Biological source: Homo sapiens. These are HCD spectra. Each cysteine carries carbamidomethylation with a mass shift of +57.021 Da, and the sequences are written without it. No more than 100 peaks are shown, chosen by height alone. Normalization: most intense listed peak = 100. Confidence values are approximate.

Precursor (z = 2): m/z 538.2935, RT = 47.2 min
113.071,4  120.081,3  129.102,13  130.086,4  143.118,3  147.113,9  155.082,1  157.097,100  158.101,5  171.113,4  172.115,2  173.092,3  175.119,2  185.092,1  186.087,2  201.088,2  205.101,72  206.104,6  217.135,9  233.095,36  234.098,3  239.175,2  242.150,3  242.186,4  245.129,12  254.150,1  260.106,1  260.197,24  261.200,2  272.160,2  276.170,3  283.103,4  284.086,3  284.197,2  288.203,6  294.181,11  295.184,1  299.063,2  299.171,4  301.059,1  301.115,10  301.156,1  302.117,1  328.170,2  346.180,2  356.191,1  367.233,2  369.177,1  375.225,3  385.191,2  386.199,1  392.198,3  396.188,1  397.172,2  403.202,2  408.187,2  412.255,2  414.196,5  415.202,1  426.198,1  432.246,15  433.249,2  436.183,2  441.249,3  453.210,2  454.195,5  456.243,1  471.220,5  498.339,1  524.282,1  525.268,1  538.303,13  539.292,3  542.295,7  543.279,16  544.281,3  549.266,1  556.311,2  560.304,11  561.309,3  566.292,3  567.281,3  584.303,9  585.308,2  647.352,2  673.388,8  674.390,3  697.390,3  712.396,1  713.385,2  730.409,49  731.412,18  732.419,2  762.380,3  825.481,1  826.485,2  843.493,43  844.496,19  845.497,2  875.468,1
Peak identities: y1 +K (147.11) | y2 +L (260.20) | y3 +D (375.23) | y4 +G (432.25) | y5 +Q (560.30) | y6 +I (673.39) | y7 +G (730.41) | y8 +L (843.49) | b2 +TM (233.10) | b3 +L (346.18) | b4 +G (403.20) | y1-H2O (129.10) | y1-NH3 (130.09) | y2-H2O (242.19) | y5-H2O (542.30) | y5-NH3 (543.28) | y7-H2O (712.40) | y7-NH3 (713.39) | y8-H2O (825.48) | b3-H2O (328.17) | b4-H2O (385.19) | a2 (205.10) | internal-LG-CO (143.12) | internal-LG (171.11) | internal-QG (186.09) | internal-IQ (242.15) | internal-LGI (284.20) | internal-GIQ (299.17) | internal-QGD (301.12) | internal-GIQG (356.19) | internal-LGIQ (412.26) | internal-IQGD (414.20) | a2+i (206.10) | b2+i (234.10) | y2+i (261.20) | internal-QGD+i (302.12) | internal-IQGD+i (415.20) | y4+i (433.25) | y5-NH3+i (544.28) | y5+i (561.31) | y6+i (674.39) | y7+i (731.41) | y7+2i (732.42) | y8+i (844.50) | y8+2i (845.50)
Call: TMLGIQGDLK
Assignment confidence: very strong
Matched intensity: 62%
Source protein: Tissue alpha-L-fucosidase (FUCA1, P04066)
Location: 422-431
Protein's organism: Homo sapiens
Measured neutral mass: 1074.572 Da
Order not shown by the fragments: T1-M2